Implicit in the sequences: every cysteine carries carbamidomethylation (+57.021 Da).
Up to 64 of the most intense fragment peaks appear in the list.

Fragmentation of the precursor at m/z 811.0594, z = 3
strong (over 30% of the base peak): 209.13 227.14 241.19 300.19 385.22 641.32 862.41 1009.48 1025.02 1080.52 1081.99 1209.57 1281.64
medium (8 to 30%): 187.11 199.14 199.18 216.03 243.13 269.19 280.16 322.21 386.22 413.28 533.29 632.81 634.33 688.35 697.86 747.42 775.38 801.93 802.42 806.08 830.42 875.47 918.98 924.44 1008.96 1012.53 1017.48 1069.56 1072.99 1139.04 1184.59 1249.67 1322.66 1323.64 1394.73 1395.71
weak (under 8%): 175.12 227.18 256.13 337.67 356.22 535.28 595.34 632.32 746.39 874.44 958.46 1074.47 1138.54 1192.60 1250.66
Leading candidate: [+42.0106]-LLEGEESRLESGMQNMSIHTK [0.30]
Precursor neutral mass: 2430.156 Da
Annotated peaks:
ion	m/z
a2	241.19
b2	269.19
y3	385.22
b9^2	535.28
y7	830.42
y16^2	924.44
y18-NH3^2	1008.96
y18^2	1017.48
b9	1069.56
y19-H2O^2	1072.99
y19^2	1081.99
y20^2	1138.54
y20^2+i	1139.04

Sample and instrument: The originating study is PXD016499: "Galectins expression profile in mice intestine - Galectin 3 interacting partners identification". Species of origin: Mus musculus. Sample conditions: strain: C57BL/6; material: jejunum enterocytes. Cleaved with trypsin. Peptides were fragmented with HCD.